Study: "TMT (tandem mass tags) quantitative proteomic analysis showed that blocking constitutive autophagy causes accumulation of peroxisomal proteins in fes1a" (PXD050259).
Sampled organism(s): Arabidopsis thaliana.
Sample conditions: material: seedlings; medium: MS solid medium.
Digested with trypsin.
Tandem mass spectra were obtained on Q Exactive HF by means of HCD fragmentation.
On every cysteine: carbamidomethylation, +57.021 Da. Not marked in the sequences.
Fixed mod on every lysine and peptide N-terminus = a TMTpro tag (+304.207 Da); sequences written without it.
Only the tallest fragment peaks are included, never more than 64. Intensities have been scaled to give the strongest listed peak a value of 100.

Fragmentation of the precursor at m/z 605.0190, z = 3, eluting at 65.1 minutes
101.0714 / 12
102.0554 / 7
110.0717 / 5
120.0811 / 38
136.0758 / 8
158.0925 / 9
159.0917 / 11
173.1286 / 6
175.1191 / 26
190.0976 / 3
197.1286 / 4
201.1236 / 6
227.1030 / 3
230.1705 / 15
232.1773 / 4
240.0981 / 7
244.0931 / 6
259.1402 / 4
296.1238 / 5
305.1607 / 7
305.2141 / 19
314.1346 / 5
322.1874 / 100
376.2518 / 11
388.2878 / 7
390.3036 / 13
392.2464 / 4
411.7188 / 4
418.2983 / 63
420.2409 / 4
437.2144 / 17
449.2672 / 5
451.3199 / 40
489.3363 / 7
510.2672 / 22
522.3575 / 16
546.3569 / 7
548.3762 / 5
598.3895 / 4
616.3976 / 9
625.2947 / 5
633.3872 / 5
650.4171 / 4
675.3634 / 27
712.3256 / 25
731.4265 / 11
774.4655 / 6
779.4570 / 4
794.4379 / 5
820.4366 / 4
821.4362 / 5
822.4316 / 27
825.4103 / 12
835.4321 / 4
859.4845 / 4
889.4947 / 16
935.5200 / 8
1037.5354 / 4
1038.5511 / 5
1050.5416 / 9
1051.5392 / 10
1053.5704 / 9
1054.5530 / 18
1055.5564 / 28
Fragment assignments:
451.3199  y1
522.3575  y2
650.4171  y3
779.4570  y4
392.2464  b1
449.2672  b2
675.3634  b4
822.4316  b5
935.5200  b6
633.3872  y3-17
794.4379  a5
101.0714  imm Q
102.0554  imm E
120.0811  imm F
305.2141  intact tag
Candidate peptides: {"SGPEFLVEQAK": "99%"}
Mods: only the fixed ones | Molecular formula: C70[13C]14H135N15[15N]4O24 | Precursor mass error: +4.0 ppm | Share of listed intensity explained: 27% | Cleavages seen: 9 of 10 | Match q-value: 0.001 | Precursor neutral mass: 1812.035 Da | Residues the ladder does not order: P3-E4